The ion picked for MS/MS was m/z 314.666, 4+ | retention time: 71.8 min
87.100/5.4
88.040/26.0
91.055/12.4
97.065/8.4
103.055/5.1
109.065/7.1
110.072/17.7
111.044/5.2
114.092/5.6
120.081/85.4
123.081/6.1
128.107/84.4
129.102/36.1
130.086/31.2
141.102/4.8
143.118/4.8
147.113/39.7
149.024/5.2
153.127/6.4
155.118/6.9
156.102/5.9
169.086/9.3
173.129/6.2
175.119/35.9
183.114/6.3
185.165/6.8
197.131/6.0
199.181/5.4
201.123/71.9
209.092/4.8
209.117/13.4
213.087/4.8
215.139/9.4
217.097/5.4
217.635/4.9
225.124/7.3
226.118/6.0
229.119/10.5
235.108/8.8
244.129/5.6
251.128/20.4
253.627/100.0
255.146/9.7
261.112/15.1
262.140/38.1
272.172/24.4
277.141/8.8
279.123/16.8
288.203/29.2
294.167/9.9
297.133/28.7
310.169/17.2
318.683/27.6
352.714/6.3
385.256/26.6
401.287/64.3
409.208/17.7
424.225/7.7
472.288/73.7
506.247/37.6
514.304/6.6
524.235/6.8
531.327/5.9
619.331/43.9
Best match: HRPDLIDFDK
Assignment confidence: 0.99
Modified residues: none | Calculated monoisotopic mass: 1254.6357 Da | Matched intensity: 41% | Bonds covered: 7 of 9 | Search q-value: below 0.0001 | Order not fixed by the main ion series: H1-R2, P3-D4
Peak identities:
* 147.113 = y1
* 262.140 = y2
* 409.208 = y3
* 524.235 = y4
* 294.167 = b2
* 506.247 = b4
* 253.627 = b4++
* 619.331 = b5
* 310.169 = b5++
* 424.225 = b7++
* 129.102 = y1-H2O
* 130.086 = y1-NH3
* 244.129 = y2-H2O
* 277.141 = b2-NH3
* 88.040 = immonium D
* 110.072 = immonium H
* 120.081 = immonium F

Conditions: Sample from Mus musculus. Conditions of this sample: material: whole brain lysate immunoprecipitate; treatment: anti-Gαo IP, GTPγS; dose: 100 µM nucleotide; extract: gel plug in-gel tryptic digest. The sample was digested using trypsin. Measured on Q Exactive Plus (HCD).